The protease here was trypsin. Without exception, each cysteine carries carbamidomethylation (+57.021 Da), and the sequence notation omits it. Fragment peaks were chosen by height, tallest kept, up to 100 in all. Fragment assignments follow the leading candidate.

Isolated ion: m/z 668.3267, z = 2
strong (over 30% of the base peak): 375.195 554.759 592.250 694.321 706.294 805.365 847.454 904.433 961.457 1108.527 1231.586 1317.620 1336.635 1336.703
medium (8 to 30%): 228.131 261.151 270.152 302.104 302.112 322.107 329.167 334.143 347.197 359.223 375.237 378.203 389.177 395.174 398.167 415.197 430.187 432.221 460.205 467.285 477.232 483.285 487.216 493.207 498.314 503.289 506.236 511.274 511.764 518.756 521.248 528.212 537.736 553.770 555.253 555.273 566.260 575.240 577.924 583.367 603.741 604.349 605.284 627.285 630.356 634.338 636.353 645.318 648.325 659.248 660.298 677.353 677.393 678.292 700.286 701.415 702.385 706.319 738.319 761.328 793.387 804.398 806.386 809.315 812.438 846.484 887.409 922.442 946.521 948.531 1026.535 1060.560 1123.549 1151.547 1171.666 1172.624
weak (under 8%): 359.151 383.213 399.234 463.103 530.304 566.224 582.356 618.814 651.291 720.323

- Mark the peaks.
  * 228.131 = b(2)
* 359.151 = y(3)-NH3
* 375.195 = b(3)
* 415.197 = b(4)-NH3
* 432.221 = b(4)
* 460.205 = y(4)-NH3
* 477.232 = y(4)
* 554.759 = y(10)(2+)
* 575.240 = y(5)-NH3
* 592.250 = y(5)
* 630.356 = b(6)
* 706.294 = y(6)
* 805.365 = y(7)
* 887.409 = y(8)-NH3
* 904.433 = y(8)
* 961.457 = y(9)
* 1108.527 = y(10)

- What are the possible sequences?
  NLFGVVNDTNDK (firm)

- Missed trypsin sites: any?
  None were missed.

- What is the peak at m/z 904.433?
  m/z 904.433: y(8), the last 8 residues (VVNDTNDK), charge 1+.

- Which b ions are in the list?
  b2, b3, b4 and b6.

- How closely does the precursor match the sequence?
  Calculated m/z: 668.3306; error: -5.8 ppm.